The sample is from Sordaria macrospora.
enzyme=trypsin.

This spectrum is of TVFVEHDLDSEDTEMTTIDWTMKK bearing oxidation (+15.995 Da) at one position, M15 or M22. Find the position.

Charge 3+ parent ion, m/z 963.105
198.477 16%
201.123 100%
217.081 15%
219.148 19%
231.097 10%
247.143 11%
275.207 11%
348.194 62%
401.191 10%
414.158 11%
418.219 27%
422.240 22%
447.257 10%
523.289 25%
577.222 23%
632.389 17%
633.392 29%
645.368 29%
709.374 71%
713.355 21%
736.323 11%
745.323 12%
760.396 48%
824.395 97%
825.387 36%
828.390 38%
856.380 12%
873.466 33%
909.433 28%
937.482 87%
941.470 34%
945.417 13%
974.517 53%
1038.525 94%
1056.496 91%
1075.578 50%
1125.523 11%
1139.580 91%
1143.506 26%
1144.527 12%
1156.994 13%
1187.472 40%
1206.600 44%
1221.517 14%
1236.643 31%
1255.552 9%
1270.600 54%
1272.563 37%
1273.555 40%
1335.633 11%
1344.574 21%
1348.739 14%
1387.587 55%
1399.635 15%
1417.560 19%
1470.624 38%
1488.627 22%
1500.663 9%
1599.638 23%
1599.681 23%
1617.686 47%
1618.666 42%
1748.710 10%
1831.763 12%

On the basis of y6 at 824.395, y8 at 1038.525 and y9 at 1139.580, the site that fits is M22, not M15. Result: site M22, TVFVEHDLDSEDTEMTTIDWTM[Oxidation]KK.

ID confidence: 99%
Fragment annotation: b2 201.123, int. SE 217.081, int. VF-CO 219.148, int. TE 231.097, int. VF 247.143, y2 275.207, b3 348.194, y3 422.240, b4 447.257, y4 523.289, y5-CH4SO 645.368, y5 709.374, b6 713.355, y6-CH4SO 760.396, y6 824.395, b7 828.390, y7 937.482, b8 941.470, y8 1038.525, b9 1056.496, y9-CH4SO 1075.578, b10-H2O 1125.523, y9 1139.580, y10 1270.600, b11 1272.563, b12 1387.587, y11 1399.635, b13-H2O 1470.624, b13 1488.627, b14-H2O 1599.681, b14 1617.686, b15 1748.710, b16-H2O 1831.763